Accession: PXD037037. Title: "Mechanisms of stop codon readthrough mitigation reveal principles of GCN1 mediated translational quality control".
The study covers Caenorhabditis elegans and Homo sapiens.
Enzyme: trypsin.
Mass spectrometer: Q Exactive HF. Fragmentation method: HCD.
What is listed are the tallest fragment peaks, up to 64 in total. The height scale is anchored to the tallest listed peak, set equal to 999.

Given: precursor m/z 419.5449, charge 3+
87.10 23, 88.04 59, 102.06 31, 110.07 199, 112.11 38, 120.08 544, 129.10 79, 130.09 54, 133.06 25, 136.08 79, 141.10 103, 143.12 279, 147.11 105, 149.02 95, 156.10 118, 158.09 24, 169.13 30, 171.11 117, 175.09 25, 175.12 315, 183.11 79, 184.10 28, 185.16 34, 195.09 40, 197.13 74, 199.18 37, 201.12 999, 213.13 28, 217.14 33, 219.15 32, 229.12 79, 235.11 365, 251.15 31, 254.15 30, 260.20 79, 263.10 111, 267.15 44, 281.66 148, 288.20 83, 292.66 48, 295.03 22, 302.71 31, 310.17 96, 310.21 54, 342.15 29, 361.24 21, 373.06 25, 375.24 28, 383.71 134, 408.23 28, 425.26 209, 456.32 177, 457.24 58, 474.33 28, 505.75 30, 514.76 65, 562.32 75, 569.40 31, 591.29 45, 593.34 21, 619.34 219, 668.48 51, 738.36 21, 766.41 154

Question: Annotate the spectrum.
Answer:
- y1 +R, 175.12
- y2 +I, 288.20
- y3 +H, 425.26
- y3^2, 213.13
- y4 +H, 562.32
- y4^2, 281.66
- y5 +G, 619.34
- y5^2, 310.17
- y6 +F, 766.41
- y6^2, 383.71
- y7^2 +F, 457.24
- y8^2 +D, 514.76
- b2 +DI, 229.12
- y1-17, 158.09
- y3-17, 408.23
- y8-18^2, 505.75
- a1, 88.04
- a2, 201.12
- int(GH), 195.09
- int(DF-28), 235.11
- int(HI), 251.15
- int(DF), 263.10
- int(FGH), 342.15
- Imm-H, 110.07
- Imm-F, 120.08

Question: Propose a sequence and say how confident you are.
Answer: DIDFFGHHIR
Probability: 0.99
Close rivals: nothing close